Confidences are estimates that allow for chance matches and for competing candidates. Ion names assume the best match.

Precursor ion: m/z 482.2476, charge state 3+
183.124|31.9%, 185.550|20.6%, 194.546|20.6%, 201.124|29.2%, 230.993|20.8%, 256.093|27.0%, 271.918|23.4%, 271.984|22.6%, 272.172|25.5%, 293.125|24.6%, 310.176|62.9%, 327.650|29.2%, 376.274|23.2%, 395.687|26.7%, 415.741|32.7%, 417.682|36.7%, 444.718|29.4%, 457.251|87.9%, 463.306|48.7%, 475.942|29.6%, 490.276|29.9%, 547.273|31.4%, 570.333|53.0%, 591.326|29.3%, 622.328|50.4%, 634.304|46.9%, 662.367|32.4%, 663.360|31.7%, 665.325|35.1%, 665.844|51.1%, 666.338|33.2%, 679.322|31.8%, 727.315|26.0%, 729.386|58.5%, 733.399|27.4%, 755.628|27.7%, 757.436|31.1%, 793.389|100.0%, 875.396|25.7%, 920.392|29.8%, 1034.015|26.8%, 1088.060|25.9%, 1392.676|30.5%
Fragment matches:
- y2 +PR, 272.172
- y4 +AN, 457.251
- y5 +I, 570.333
- y11^2+, 622.328
- y12^2+ +S, 665.844
- b8, 875.396
Best hit: NSFRPDSAIANPR
How sure: 90%
PTMs: none | Molecular formula: C61H97N21O20 | Calculated mass: 1443.7219 Da | Error: -0.6 ppm | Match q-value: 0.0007 | Source protein: LsmAD domain-containing protein (CTHT_0015730, G0S224) | Organism: Chaetomium thermophilum | Observed mass: 1443.721 Da | Stretches of unproven order: F3-A8, A10-N11, P12-R13

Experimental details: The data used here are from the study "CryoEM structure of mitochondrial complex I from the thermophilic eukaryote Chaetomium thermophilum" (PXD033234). The sample originates from Thermochaetoides thermophila. Digestion was done with trypsin. MS instrument: Orbitrap Fusion Lumos | fragmentation: HCD.